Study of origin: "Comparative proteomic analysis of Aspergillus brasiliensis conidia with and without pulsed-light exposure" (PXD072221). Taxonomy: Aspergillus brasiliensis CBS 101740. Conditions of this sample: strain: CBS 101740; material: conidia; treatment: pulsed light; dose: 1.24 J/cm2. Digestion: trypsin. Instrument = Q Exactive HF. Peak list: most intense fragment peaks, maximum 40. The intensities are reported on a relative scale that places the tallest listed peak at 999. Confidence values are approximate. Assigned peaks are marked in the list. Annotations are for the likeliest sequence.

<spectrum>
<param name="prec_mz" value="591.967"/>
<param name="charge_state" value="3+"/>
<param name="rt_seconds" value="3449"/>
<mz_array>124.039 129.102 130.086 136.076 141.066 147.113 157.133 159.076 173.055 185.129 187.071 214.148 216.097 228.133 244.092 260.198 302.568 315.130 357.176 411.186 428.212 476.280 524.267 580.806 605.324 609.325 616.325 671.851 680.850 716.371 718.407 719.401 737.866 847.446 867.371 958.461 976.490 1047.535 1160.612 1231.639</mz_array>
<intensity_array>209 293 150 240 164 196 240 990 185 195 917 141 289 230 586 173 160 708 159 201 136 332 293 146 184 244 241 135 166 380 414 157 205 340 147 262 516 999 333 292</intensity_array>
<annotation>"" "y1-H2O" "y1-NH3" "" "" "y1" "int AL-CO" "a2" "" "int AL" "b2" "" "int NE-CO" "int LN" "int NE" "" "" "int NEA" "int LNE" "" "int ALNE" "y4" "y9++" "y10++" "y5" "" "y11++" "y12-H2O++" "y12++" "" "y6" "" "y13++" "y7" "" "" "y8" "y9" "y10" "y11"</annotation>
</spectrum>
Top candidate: DALNEALAEELESNKK
Estimated probability: 0.99
Monoisotopic mass: 1772.8792 Da
Cleavages seen: 12 of 15
Species: Aspergillus brasiliensis
Order taken from the database: D1-A2, S13-K15